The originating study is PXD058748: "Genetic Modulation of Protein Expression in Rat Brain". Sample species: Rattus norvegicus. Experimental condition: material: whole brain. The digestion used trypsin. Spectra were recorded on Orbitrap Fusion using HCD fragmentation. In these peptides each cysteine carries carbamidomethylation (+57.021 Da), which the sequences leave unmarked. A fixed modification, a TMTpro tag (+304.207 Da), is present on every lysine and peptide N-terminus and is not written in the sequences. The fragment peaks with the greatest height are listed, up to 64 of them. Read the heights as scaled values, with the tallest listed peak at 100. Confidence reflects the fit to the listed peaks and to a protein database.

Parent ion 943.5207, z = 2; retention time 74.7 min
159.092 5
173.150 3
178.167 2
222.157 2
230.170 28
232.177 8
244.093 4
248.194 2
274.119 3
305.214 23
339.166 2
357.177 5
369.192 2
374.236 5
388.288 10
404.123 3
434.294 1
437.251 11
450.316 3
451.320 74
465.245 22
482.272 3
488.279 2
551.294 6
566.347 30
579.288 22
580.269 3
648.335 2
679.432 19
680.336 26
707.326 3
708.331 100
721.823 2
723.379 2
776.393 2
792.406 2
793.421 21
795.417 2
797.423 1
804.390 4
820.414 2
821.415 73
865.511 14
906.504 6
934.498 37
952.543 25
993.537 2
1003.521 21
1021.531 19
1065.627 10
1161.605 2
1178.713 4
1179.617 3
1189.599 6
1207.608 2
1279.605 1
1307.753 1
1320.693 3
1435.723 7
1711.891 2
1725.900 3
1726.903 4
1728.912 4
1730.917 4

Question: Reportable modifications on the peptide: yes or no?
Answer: No, none.

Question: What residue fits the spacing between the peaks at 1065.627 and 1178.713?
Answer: gap=113.086; residue=leucine or isoleucine (L/I); residue mass=113.084

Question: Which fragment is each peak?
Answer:
708.331: b3
451.320: y1
821.415: b4
934.498: b5
566.347: y2
680.336: a3
952.543: y5
305.214: tag ion
465.245: b1
579.288: b2
793.421: a4
1003.521: b6-H2O
679.432: y3
1021.531: b6
865.511: y4
437.251: a1
1065.627: y6
1435.723: b9
1189.599: b7-H2O
551.294: a2
906.504: a5
357.177: int NEI
159.092: W immonium
804.390: b4-NH3
1178.713: y7
244.093: int NE
1179.617: a7
274.119: int SW
1320.693: b8
1207.608: b7
339.166: int NEI-H2O
993.537: a6
434.294: y1-NH3
1307.753: y8

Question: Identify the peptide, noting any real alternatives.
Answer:
* CNEIISWLDK 99%